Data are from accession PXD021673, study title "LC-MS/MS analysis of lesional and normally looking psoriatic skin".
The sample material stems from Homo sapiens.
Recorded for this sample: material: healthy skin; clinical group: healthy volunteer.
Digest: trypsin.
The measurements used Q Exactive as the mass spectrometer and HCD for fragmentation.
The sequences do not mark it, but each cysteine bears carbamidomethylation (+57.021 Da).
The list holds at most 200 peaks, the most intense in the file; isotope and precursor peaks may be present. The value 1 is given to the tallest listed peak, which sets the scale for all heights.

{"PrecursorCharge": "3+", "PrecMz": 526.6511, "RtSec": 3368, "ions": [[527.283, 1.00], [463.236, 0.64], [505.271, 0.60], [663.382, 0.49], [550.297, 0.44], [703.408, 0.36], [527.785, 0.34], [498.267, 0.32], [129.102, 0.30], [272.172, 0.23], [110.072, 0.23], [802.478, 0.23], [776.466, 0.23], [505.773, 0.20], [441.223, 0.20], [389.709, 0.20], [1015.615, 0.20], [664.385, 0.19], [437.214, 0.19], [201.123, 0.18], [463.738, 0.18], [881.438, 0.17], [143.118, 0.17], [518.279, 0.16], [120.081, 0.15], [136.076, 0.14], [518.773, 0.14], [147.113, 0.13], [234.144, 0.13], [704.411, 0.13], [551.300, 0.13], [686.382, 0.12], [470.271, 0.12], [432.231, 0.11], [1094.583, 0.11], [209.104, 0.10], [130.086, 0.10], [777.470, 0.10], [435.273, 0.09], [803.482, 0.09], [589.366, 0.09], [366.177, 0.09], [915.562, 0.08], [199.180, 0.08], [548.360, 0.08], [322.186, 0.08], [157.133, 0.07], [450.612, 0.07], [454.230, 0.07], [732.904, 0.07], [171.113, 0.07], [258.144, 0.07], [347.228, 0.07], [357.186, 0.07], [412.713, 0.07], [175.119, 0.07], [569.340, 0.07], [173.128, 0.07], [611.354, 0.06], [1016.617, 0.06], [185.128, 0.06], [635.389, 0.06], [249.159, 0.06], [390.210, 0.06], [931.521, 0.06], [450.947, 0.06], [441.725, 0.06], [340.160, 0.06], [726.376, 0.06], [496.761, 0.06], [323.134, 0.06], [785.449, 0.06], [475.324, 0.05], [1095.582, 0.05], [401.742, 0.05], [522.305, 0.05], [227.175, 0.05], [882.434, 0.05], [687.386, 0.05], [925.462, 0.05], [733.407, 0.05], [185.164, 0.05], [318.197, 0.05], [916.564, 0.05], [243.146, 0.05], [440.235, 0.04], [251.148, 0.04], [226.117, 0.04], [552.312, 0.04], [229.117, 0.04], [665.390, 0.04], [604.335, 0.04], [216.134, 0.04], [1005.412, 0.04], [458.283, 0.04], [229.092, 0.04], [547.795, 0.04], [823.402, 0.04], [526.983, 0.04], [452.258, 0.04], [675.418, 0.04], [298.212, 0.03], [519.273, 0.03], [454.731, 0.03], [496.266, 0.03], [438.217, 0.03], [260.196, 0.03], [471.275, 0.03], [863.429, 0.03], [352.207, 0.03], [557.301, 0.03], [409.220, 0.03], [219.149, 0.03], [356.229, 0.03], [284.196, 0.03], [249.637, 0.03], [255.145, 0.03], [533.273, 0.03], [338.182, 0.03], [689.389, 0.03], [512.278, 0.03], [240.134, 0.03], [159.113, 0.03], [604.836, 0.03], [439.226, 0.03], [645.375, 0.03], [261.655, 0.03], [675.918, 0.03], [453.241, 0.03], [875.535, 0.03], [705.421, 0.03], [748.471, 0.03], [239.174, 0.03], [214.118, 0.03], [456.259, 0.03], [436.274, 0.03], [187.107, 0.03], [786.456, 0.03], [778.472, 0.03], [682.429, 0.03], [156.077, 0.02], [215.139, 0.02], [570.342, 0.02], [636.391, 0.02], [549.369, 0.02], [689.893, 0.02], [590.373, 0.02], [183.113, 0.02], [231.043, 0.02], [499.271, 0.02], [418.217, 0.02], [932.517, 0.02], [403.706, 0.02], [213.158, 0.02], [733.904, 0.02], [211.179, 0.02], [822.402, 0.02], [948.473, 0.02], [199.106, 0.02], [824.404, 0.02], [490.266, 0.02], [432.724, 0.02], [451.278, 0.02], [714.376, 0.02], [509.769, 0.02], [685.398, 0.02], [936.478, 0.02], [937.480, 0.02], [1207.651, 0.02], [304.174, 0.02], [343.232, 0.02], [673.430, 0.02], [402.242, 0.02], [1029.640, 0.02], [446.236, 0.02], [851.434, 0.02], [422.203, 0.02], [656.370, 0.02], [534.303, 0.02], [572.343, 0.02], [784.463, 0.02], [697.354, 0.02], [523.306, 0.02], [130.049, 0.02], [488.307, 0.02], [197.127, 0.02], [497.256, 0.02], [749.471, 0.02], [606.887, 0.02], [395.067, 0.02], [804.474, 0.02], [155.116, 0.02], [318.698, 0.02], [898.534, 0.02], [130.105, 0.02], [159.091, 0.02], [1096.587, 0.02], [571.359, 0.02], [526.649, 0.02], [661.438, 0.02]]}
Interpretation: N[Deamidated]LHALILVNNKISK
ID confidence: 95%
Not ruled out: none in contention
Elemental formula: C71H124N20O20 | Calculated mass: 1576.9301 Da | Precursor error: +0.9 ppm | Backbone bonds with an ion: 13 of 13 | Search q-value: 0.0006 | Protein's organism: Homo sapiens | Stretches of unproven order: none
What each peak is: 147.113 y1, 234.144 y2, 347.228 y3, 475.324 y4, 589.366 y5, 703.408 y6, 352.207 y6++, 802.478 y7, 401.742 y7++, 915.562 y8, 458.283 y8++, 606.887 y11++, 675.418 y12++, 450.612 y12+++, 488.307 y13+++, 229.117 b2, 366.177 b3, 437.214 b4, 550.297 b5, 663.382 b6, 776.466 b7, 875.535 b8, 552.312 b10++, 129.102 y1-H2O, 130.086 y1-NH3, 216.134 y2-H2O, 572.343 y5-NH3, 685.398 y6-H2O, 686.382 y6-NH3, 784.463 y7-H2O, 785.449 y7-NH3, 898.534 y8-NH3, 533.273 b5-NH3, 645.375 b6-H2O, 201.123 a2, 338.182 a3, 409.220 a4, 522.305 a5, 635.389 a6, 748.471 a7, 526.649 parent+++, 298.212 internal-ALI, 322.186 internal-LHA, 356.229 internal-NKI, 357.186 internal-NNK, 435.273 internal-LHAL, 456.259 internal-VNNK, 470.271 internal-NNKI, 110.072 imm(H), 130.105 y1-H2O iso1, 402.242 y7++ iso1, 436.274 internal-LHAL iso1, 438.217 b4 iso1, 450.947 y12+++ iso1, 451.278 y12+++ iso2, 471.275 internal-NNKI iso1, 523.306 a5 iso1, 551.300 b5 iso1, 590.373 y5 iso1, 636.391 a6 iso1, 664.385 b6 iso1, 665.390 b6 iso2, 675.918 y12++ iso1, 687.386 y6-NH3 iso1, 704.411 y6 iso1, 705.421 y6 iso2, 749.471 a7 iso1, 777.470 b7 iso1, 778.472 b7 iso2, 786.456 y7-NH3 iso1, 803.482 y7 iso1, 916.564 y8 iso1